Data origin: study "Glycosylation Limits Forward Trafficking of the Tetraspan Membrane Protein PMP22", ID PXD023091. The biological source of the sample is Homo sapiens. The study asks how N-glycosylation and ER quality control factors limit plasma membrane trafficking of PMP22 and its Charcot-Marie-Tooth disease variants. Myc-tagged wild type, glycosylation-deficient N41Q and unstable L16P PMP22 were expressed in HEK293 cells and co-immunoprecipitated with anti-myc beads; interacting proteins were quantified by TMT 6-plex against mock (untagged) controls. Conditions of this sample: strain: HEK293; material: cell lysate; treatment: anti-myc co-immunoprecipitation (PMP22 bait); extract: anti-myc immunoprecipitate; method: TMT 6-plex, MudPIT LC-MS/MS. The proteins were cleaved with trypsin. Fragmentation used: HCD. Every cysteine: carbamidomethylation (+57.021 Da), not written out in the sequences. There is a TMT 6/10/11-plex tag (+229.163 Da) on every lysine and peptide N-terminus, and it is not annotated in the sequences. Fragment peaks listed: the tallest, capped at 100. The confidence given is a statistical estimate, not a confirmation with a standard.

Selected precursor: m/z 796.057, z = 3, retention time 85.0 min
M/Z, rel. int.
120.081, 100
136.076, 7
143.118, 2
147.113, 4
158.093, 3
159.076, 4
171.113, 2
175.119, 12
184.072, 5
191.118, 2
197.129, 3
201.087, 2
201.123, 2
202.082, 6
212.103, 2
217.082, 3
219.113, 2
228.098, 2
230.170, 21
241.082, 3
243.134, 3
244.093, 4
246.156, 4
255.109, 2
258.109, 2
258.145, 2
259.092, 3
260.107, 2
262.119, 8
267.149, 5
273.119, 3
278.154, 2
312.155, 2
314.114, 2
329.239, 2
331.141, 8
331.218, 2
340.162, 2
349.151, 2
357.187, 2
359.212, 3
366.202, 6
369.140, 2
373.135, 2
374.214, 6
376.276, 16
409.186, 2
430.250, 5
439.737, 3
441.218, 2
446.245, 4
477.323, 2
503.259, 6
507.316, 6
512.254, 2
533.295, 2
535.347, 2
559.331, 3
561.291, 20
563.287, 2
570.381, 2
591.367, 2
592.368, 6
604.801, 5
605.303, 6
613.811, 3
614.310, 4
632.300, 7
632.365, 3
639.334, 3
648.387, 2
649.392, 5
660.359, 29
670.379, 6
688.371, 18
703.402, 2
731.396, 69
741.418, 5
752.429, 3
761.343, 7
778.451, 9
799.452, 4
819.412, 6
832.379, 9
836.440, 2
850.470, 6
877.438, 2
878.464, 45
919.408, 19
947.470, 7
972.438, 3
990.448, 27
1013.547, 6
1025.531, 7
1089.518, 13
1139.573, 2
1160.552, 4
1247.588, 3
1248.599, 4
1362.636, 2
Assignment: EAMVAFFNSAVASAEEEQAR
How sure: 99%
Other candidates: -
Modified residues: only the fixed ones; Chemical formula: C100[13C]4H161N26[15N]O35S; Monoisotopic mass: 2385.1474 Da; Share of listed intensity explained: 71%; From protein: Golgin subfamily A member 2 (GOLGA2, Q08379); Position in protein: 734-753
Fragment ions:
mz,ion
175.12,y1
246.16,y2
374.21,y3
503.26,y4
632.30,y5
761.34,y6
832.38,y7
919.41,y8
990.45,y9
1089.52,y10
1160.55,y11
1247.59,y12
359.21,b1
430.25,b2
561.29,b3
660.36,b4
731.40,b5
878.46,b6
1025.53,b7
1139.57,b8
158.09,y1-NH3
357.19,y3-NH3
972.44,y9-H2O
331.22,a1
533.30,a3
632.37,a4
703.40,a5
850.47,a6
143.12,internal VA-CO
159.08,internal SA
171.11,internal VA
184.07,internal NS-H2O
191.12,internal AF-CO
201.09,internal AE
202.08,internal NS
219.11,internal AF
241.08,internal EE-H2O
255.11,internal NSA-H2O
258.11,internal EQ
258.15,internal SAV
259.09,internal EE
262.12,internal FN
273.12,internal NSA
331.14,internal FNS-H2O
349.15,internal FNS
409.19,internal FFN
120.08,F immonium
230.17,whole tag
1248.60,y12 M+1